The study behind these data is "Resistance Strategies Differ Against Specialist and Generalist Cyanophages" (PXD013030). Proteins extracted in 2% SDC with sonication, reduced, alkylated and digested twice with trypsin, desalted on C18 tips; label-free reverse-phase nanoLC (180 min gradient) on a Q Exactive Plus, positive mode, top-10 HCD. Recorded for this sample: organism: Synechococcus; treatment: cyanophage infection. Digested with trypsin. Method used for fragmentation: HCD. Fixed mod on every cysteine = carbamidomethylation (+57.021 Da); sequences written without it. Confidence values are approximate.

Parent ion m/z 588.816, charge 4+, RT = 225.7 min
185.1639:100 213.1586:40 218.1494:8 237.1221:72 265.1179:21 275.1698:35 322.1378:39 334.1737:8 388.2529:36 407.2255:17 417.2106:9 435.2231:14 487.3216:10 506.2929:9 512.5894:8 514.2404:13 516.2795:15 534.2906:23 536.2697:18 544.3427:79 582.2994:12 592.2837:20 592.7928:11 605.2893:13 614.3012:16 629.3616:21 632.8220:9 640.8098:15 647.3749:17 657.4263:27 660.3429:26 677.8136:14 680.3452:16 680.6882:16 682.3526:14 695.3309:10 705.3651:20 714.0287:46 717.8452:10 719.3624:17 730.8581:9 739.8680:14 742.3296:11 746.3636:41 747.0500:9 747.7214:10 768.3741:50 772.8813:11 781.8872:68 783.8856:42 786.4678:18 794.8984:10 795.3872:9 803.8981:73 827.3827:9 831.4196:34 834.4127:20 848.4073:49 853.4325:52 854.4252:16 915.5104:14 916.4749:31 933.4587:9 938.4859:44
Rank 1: unidentified